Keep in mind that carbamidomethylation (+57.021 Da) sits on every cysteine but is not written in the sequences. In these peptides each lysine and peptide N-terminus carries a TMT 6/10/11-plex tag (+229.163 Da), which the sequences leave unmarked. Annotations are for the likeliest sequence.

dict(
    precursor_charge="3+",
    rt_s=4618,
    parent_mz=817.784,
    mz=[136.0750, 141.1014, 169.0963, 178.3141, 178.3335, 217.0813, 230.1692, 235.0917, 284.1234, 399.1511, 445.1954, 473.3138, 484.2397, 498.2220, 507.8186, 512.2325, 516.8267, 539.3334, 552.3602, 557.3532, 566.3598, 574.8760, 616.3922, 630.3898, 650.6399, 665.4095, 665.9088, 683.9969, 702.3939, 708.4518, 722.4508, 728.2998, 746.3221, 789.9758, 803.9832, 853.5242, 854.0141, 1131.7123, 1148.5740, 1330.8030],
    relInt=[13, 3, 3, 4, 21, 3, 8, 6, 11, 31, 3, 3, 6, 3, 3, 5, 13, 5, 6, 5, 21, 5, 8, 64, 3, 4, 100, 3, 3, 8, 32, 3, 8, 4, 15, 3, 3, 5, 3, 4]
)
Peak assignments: {"imm. Y": 136.08, "internal-PA-CO": 141.10, "internal-PA": 169.10, "y2-H2O": 217.08, "cleaved tag": 230.17, "y2": 235.09, "internal-PAD": 284.12, "internal-PADD": 399.15, "y4-H2O": 445.20, "b5^2": 473.31, "b6-H2O^2": 507.82, "internal-PADDL": 512.23, "b6^2": 516.83, "b7-H2O^2": 557.35, "b7^2": 566.36, "b8^2": 630.39, "b9^2": 665.91, "b10^2": 722.45, "y7": 746.32, "b11^2": 803.98, "b12^2": 853.52, "b7": 1131.71, "b9": 1330.80}
Peptide candidates:
#1 KGSITSVQAIYVPADDLTD | very high, 99%
Explained intensity: 80% | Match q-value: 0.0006 | Source protein: ATP synthase F(1) complex subunit beta, mitochondrial (ATP5F1B, P06576) | Position in protein: 351-369 | Protein's organism: Homo sapiens | Termini: one end was not made by the enzyme | Residues whose order the peaks leave open: K1-T5, P13-L17, T18-D19

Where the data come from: The sample is from Homo sapiens. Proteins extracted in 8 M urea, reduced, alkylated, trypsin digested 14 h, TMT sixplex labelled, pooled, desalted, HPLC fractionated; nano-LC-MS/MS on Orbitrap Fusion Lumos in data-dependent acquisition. Sample details: material: cultured cells. Peptides were generated by digestion with trypsin. Acquired on Orbitrap Fusion Lumos with HCD.